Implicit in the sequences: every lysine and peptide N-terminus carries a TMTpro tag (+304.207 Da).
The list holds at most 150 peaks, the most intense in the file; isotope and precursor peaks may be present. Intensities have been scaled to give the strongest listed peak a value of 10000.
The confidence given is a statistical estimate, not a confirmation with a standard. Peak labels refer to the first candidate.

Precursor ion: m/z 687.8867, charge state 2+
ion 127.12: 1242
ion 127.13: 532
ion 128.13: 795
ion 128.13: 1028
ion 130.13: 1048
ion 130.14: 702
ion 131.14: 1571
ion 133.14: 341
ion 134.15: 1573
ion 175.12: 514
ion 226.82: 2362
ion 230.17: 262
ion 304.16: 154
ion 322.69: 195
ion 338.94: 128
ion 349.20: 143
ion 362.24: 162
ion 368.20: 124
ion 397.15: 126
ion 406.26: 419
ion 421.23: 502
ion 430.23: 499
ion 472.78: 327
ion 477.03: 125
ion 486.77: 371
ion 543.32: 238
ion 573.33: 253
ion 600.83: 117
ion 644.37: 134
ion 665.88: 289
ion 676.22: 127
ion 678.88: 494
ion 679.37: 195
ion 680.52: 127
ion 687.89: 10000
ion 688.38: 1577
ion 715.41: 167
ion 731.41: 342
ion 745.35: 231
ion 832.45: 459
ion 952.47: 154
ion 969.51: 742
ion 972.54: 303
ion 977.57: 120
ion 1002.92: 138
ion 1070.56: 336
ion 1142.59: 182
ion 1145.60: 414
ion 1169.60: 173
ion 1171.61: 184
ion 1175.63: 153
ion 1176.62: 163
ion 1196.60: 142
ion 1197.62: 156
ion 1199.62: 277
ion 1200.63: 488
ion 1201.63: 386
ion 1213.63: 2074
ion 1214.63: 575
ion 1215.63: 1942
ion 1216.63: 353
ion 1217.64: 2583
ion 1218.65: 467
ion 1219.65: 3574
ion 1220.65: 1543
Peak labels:
- 175.12: y_1
- 304.16: y_2
- 573.33: y_5
- 731.41: y_7
- 832.45: y_8
- 969.51: y_9
- 406.26: b_1
- 543.32: b_2
- 644.37: b_3
- 715.41: b_4
- 430.23: b_6(2+)
- 972.54: b_7
- 486.77: b_7(2+)
- 600.83: b_9(2+)
- 952.47: y_9-17
- 421.23: b_6-18(2+)
- 678.88: p-18(2+)
- 679.37: p-17(2+)
- 687.89: p(2+)
- 127.12: reporter
- 127.13: reporter
- 128.13: reporter
- 128.13: reporter
- 130.13: reporter
- 130.14: reporter
- 131.14: reporter
- 133.14: reporter
- 134.15: reporter
- 688.38: p(2+) 13C
Peptide call: THTASGLVER
Confidence: high
Other possibilities: nothing close
Mods: only the fixed ones; Calculated monoisotopic mass: 1373.7588 Da; Share of listed intensity explained: 56%; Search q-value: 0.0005; Neutral mass: 1373.759 Da

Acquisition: The proteins had been digested by trypsin. The experiment used Orbitrap Fusion Lumos as its mass spectrometer.